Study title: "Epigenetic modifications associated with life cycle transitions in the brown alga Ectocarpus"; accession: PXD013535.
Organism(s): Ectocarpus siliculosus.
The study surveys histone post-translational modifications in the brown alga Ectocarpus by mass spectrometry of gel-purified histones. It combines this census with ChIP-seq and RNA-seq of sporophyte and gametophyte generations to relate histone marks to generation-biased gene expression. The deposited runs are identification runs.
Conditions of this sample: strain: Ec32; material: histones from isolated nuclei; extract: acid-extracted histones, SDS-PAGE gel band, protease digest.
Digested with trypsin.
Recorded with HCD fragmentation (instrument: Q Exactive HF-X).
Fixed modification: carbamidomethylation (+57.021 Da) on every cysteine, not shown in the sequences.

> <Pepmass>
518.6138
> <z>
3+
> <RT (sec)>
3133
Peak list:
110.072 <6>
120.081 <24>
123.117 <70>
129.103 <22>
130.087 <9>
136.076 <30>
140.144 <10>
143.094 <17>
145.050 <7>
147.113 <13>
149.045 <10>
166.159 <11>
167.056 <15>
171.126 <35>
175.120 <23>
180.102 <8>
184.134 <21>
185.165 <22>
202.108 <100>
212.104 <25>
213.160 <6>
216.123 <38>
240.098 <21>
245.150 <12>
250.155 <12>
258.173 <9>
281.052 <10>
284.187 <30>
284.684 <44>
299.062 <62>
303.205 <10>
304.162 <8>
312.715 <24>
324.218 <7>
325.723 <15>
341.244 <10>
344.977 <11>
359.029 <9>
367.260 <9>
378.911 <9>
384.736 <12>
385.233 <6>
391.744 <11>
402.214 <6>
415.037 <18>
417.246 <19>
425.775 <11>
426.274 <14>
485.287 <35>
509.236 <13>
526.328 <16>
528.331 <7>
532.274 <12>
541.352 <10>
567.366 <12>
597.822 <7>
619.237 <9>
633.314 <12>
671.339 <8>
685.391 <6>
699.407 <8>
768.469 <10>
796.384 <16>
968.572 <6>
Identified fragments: 120.081 is imm. F | 129.103 is y1-H2O | 130.087 is y1-NH3 | 147.113 is y1 | 185.165 is a2 | 213.160 is b2 | 597.822 is y11 2+ | 633.314 is y5-H2O | 671.339 is y12 2+
Peptide candidates:
1. VLM[Oxidation]SAGLSKDLFEK, weak
Precursor neutral mass: 1552.820 Da